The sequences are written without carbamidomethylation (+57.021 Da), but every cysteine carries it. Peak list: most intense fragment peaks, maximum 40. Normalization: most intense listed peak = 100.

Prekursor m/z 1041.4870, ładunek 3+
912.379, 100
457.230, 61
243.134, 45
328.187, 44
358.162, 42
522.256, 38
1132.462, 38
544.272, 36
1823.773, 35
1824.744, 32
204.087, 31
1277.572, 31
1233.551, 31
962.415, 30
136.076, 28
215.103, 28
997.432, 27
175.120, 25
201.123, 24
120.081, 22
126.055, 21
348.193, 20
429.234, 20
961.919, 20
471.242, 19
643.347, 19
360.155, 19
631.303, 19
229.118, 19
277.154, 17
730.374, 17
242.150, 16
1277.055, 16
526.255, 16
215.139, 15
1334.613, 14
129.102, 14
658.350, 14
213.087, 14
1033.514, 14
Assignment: VDLEISPDFLAVPVGGHEN(+0.98)SHCICGNER - 85%
Mods: deamidation on N19 | Molecular formula: C132H204N38O46S2 | Intensity explained: 65% | Observed mass: 3121.439 Da | Residues the ladder does not order: V1-D2, P7-L10, P13-N19, S20-E27
Marked peaks: imm. F 120.081, y1 175.120, int IS 201.123, int PD 213.087, b2 215.103, int LE-CO 215.139, int DL 229.118, int LE 243.134, b3 328.187, int DLE 358.162, int PDF 360.155, a4 429.234, b4 457.230, int DLEI 471.242, int PDFLAV 643.347, y16^2 912.379, y17^2 961.919, y17^2 isotope 962.415, y18^2 997.432, y9 1132.462, y22^2 1233.551, y23^2 1277.055, y16 1823.773

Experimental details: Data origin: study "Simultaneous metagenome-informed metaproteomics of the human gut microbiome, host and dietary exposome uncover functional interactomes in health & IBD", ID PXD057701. The study covers Homo sapiens and Mus musculus. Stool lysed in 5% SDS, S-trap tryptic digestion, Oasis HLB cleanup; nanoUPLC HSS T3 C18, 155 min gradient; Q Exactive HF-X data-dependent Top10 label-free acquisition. Cleaved with trypsin. Fragment ions were generated by HCD.